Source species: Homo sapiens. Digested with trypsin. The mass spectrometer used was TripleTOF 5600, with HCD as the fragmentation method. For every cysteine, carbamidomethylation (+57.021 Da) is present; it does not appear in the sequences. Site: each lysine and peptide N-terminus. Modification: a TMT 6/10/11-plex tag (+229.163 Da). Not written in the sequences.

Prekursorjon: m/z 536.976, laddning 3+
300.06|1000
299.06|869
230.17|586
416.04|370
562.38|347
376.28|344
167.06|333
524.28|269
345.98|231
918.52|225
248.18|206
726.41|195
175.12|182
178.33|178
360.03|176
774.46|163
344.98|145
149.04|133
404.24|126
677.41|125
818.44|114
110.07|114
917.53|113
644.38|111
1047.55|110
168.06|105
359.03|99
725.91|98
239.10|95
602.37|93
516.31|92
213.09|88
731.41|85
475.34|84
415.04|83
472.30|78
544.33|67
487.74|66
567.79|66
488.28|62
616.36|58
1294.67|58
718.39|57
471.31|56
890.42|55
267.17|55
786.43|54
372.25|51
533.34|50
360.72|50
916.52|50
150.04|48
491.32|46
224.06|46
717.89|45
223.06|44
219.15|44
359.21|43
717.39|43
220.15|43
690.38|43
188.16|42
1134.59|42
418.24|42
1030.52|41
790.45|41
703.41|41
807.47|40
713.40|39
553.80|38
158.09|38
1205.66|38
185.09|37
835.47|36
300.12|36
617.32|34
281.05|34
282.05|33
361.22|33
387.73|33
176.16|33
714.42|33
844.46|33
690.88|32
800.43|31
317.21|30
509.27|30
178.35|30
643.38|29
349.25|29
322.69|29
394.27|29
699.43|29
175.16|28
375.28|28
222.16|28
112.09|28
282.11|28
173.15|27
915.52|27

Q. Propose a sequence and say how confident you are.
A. FRQSSPDSVK
Probability correct: 0.99
Next best: none in contention

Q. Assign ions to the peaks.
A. 112.09 (R-NH3 immonium) | 230.17 (tag ion) | 267.17 (b2 2+) | 282.11 (internal SPD-H2O) | 300.12 (internal SPD) | 322.69 (b3-NH3 2+) | 349.25 (a1) | 376.28 (y1) | 387.73 (y5 2+) | 418.24 (b5 2+) | 475.34 (y2) | 516.31 (b2-NH3) | 524.28 (b7 2+) | 533.34 (b2) | 562.38 (y3) | 567.79 (b8 2+) | 617.32 (b9 2+) | 643.38 (b3-H2O) | 644.38 (b3-NH3) | 677.41 (y4) | 731.41 (b4-NH3) | 774.46 (y5) | 807.47 (a5) | 818.44 (b5-NH3) | 835.47 (b5) | 844.46 (y6-NH3) | 1030.52 (b7-NH3) | 1047.55 (b7) | 1134.59 (b8)